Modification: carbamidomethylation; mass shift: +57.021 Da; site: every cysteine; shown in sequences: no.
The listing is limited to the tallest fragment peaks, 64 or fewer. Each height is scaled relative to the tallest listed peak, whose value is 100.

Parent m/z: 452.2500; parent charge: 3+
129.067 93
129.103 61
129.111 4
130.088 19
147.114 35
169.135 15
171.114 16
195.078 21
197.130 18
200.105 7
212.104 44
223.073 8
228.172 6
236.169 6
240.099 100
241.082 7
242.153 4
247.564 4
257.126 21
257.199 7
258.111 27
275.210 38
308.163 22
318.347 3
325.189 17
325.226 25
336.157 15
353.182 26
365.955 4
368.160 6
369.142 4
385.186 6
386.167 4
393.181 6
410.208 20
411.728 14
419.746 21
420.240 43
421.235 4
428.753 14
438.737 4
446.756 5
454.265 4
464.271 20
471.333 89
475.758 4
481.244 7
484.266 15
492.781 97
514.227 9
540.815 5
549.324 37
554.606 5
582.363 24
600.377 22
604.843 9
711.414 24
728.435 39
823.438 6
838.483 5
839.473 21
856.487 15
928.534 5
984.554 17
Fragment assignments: 147.114 is y1 +K; 275.210 is y2 +K; 471.333 is y4 +PV; 236.169 is y4^2+; 600.377 is y5 +E; 728.435 is y6 +Q; 428.753 is y7^2+ +Q; 464.271 is y8^2+ +A; 984.554 is y9 +G; 492.781 is y9^2+; 549.324 is y10^2+ +L; 258.111 is b2 +EQ; 129.103 is y1-H2O; 130.088 is y1-NH3; 257.199 is y2-H2O; 582.363 is y5-H2O; 711.414 is y6-NH3; 838.483 is y7-H2O; 839.473 is y7-NH3; 419.746 is y7-H2O^2+; 420.240 is y7-NH3^2+; 484.266 is y9-NH3^2+; 540.815 is y10-NH3^2+; 604.843 is y11-NH3^2+; 240.099 is b2-H2O; 241.082 is b2-NH3; 353.182 is b3-H2O; 410.208 is b4-H2O; 481.244 is b5-H2O; 129.067 is int(GA); 169.135 is int(PV-CO); 171.114 is int(LG); 197.130 is int(PV); 200.105 is int(AQ); 228.172 is int(VK); 242.153 is int(QL); 257.126 is int(QQ); 325.226 is int(PVK); 385.186 is int(GAQQ)
Peptide: EQLGAQQEPVKK
Probability: 0.90
Modified residues: none; Molecular formula: C58H99N17O20; Calculated monoisotopic mass: 1353.7252 Da; Intensity explained: 82%; Bonds covered: 9 of 11; Protein match: CASP8 and FADD-like apoptosis regulator (CFLAR, O15519); Location: 215-226; Neutral mass: 1353.728 Da; Order taken from the database: E1-Q2, P9-V10

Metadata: The sample is from Homo sapiens. Proteins were subjected to digestion with trypsin. The fragmentation method was HCD.